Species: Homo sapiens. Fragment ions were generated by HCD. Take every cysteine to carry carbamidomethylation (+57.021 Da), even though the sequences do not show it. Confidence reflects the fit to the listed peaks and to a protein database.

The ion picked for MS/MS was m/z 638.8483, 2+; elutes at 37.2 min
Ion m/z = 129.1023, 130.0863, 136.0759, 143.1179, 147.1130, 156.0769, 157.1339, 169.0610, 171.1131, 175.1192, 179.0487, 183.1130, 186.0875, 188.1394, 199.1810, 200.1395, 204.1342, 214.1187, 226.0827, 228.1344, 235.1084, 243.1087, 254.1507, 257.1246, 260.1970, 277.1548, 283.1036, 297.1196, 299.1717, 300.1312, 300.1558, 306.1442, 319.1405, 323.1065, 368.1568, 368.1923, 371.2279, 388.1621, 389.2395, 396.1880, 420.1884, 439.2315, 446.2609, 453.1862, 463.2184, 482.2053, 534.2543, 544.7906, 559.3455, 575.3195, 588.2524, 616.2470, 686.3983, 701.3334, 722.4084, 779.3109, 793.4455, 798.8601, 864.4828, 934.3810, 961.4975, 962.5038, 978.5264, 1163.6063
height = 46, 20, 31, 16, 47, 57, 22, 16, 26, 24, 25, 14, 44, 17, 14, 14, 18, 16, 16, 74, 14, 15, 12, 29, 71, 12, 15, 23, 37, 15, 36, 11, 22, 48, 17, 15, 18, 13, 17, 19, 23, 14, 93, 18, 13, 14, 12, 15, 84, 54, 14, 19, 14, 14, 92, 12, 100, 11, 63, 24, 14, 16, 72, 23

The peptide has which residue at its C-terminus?
Lysine, written K.

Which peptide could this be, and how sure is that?
LGQNAAYLGELK (confidence 99%)

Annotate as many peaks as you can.
* 793.4455 = y7
* 446.2609 = y4
* 722.4084 = y6
* 559.3455 = y5
* 978.5264 = y9
* 260.1970 = y2
* 864.4828 = y8
* 147.1130 = y1
* 129.1023 = y1-H2O
* 186.0875 = internal-GQ
* 299.1717 = b3
* 300.1558 = internal-LGE
* 136.0759 = immonium Y
* 257.1246 = internal-NAA
* 171.1131 = b2
* 1163.6063 = y11
* 420.1884 = internal-NAAY
* 130.0863 = y1-NH3
* 396.1880 = b4-NH3
* 371.2279 = y3-H2O
* 389.2395 = y3
* 962.5038 = y9-NH3 iso1
* 143.1179 = a2
* 300.1312 = internal-GQN
* 243.1087 = internal-QN
* 544.7906 = y10-H2O++
* 235.1084 = internal-AY
* 961.4975 = y9-NH3
* 463.2184 = internal-YLGE
* 277.1548 = internal-YL
* 306.1442 = internal-AAY

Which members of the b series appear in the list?
b2 and b3.

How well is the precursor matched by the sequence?
Theoretical m/z 638.8484; mass error -0.2 ppm.